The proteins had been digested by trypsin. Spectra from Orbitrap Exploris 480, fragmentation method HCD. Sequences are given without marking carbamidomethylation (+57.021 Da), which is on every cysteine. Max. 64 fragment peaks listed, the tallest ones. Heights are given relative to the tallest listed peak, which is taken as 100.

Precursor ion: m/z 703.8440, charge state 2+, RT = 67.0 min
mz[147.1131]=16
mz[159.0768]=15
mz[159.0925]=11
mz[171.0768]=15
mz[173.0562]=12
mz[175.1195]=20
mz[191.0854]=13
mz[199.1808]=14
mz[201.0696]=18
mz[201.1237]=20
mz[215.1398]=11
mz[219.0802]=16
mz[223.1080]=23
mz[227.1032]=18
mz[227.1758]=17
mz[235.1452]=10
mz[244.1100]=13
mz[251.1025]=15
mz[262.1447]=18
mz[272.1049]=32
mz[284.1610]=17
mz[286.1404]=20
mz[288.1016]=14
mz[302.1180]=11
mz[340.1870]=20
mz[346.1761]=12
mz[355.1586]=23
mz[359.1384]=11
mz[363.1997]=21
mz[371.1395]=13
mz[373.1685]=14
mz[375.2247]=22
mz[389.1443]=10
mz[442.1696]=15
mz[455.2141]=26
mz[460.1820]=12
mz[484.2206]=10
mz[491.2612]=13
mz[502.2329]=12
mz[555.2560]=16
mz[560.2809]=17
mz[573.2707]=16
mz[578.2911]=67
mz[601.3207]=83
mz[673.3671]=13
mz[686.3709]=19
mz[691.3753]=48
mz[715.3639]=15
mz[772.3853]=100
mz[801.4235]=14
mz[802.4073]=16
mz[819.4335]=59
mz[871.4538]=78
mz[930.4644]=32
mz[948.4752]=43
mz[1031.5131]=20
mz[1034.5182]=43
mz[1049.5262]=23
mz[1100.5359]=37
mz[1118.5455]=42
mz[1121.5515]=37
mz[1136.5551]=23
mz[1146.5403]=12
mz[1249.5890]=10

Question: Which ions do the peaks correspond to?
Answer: 147.1131 -> y1 +K, 375.2247 -> y3 +LD, 601.3207 -> y5 +PE, 715.3639 -> y6 +N, 772.3853 -> y7 +G, 871.4538 -> y8 +V, 1034.5182 -> y9 +Y, 1121.5515 -> y10 +S, 173.0562 -> b2 +GD, 286.1404 -> b3 +L, 373.1685 -> b4 +S, 355.1586 -> b4-H2O, 340.1870 -> int. PEL, 455.2141 -> int. PELD

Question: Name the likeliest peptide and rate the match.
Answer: GDLSYVGNPELDK, 99%

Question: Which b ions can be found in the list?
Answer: b2, b3 and b4.

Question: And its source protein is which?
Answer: Probable arginine--tRNA ligase, cytoplasmic (101737924, A0A8R1WK71), residues 33 to 45.